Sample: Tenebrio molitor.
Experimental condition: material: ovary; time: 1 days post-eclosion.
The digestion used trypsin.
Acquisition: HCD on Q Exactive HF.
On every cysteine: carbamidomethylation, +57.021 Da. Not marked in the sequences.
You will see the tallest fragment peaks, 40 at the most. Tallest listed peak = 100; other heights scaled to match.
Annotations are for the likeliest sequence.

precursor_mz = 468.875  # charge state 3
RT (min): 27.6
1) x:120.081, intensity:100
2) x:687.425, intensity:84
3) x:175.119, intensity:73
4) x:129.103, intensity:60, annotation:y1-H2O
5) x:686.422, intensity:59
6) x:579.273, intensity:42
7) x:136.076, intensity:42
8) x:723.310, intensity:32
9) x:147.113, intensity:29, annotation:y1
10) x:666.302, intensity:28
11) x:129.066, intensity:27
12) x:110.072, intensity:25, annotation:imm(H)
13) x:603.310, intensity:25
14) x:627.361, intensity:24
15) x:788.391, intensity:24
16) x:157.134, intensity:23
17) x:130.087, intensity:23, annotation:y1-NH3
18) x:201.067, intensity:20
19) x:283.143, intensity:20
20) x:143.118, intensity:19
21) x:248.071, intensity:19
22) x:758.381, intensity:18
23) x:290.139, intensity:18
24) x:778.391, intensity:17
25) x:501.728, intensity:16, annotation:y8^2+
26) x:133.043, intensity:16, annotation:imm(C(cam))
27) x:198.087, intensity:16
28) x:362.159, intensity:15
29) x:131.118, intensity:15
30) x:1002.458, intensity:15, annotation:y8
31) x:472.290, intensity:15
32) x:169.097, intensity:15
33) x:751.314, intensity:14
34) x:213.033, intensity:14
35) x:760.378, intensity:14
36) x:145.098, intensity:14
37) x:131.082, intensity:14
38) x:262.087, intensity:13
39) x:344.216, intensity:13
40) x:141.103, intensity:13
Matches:
1. LCEPCLHTCSK, weak
Neutral mass: 1403.603 Da